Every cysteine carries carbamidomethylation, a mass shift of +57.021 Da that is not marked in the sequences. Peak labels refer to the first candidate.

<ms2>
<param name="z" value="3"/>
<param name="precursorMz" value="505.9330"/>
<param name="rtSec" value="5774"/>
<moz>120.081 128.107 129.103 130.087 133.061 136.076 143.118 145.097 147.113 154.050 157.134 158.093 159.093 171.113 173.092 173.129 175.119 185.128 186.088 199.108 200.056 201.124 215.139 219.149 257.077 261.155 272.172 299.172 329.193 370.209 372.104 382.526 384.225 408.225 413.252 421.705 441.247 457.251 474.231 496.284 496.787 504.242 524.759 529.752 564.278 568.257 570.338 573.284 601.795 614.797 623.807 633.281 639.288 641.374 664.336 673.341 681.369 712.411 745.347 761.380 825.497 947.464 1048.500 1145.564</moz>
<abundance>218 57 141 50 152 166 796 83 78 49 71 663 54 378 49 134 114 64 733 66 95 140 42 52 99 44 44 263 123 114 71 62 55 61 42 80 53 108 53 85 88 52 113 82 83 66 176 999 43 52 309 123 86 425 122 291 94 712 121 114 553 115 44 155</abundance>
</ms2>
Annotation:
- 175.12: y1+
- 504.24: y4+
- 633.28: y5+
- 761.38: y6+
- 947.46: y7+
- 474.23: y7++
- 1048.50: y8+
- 524.76: y8++
- 1145.56: y9+
- 573.28: y9++
- 623.81: y10++
- 673.34: y11++
- 171.11: b2+
- 158.09: y1-NH3+
- 564.28: y9-H2O++
- 614.80: y10-H2O++
- 664.34: y11-H2O++
- 143.12: a2+
- 173.13: internal VT-CO
- 199.11: internal TP
- 201.12: internal VT
- 159.09: Imm-W
First choice: AVVTPTWKEEAER [near certain, 99%]
PTMs: none | Formula: C67H106N18O22 | Precursor mass error: +2.8 ppm | Share of listed intensity explained: 46% | Backbone bonds with an ion: 9 of 12 | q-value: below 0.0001 | Observed mass: 1514.777 Da

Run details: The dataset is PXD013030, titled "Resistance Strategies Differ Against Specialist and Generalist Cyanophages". Conditions of this sample: organism: Synechococcus; treatment: cyanophage infection. Proteins were cut into peptides with trypsin. The peptide ions were fragmented by HCD; the mass spectrometer was Q Exactive.